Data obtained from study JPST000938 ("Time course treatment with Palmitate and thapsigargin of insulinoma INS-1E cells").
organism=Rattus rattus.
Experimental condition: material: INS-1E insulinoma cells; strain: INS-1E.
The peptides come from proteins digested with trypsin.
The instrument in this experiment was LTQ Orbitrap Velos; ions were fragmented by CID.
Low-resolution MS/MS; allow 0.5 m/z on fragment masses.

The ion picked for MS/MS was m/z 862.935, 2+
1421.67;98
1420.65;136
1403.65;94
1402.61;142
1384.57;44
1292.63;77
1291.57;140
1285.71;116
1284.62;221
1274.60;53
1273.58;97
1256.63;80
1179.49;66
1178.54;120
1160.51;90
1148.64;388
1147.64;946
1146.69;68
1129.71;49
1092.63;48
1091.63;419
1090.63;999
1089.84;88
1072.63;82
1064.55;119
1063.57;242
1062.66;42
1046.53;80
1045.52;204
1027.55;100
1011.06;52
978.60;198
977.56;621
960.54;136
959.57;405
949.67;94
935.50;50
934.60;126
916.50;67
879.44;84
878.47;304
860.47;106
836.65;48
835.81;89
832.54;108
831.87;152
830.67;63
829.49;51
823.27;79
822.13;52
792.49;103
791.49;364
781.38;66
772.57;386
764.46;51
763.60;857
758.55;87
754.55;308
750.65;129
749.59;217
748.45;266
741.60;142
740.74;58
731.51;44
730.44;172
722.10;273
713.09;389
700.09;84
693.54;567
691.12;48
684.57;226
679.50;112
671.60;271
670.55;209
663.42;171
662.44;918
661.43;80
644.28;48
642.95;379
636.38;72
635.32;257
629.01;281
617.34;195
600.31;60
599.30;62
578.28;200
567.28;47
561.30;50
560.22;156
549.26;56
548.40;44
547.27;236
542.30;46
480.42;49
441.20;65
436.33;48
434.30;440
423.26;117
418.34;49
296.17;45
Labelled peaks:
* 441.20 = y4
* 578.28 = y5
* 635.32 = y6
* 748.45 = y7
* 934.60 = y9
* 1063.57 = y10
* 1178.54 = y11
* 1291.57 = y12
* 434.30 = b1
* 547.27 = b2
* 662.44 = b3
* 791.49 = b4
* 878.47 = b5
* 977.56 = b6
* 1090.63 = b7
* 1147.64 = b8
* 1284.62 = b9
* 642.95 = b9^2+
* 693.54 = b10^2+
* 722.10 = b11^2+
* 772.57 = b12^2+
* 423.26 = y4-H2O
* 617.34 = y6-H2O
* 730.44 = y7-H2O
* 829.49 = y8-H2O
* 916.50 = y9-H2O
* 1045.52 = y10-H2O
* 644.28 = b3-H2O
* 860.47 = b5-H2O
* 959.57 = b6-H2O
* 1072.63 = b7-H2O
* 1129.71 = b8-H2O
* 1062.66 = a7
* 548.40 = b2 13C
* 636.38 = y6 13C
* 663.42 = b3 13C
* 731.51 = y7-H2O 13C
* 792.49 = b4 13C
* 879.44 = b5 13C
* 935.50 = y9 13C
* 960.54 = b6-H2O 13C
* 978.60 = b6 13C
* 1046.53 = y10-H2O 13C
* 1064.55 = y10 13C
* 1091.63 = b7 13C
* 1148.64 = b8 13C
* 1179.49 = y11 13C
* 1285.71 = b9 13C
* 1292.63 = y12 13C
Matches:
* [+304.2054]-EIDESVLGHTGTY (confidence 99%)
Modifications: an iTRAQ 8-plex tag on the N-terminus
Theoretical neutral mass: 1723.8571 Da
Explained intensity: 66%
Source protein: Mitochondrial import inner membrane translocase subunit TIM44 (Timm44, O35094)
Protein positions: 190-202
Measured neutral mass: 1723.855 Da
Cleavage: one end was not made by the enzyme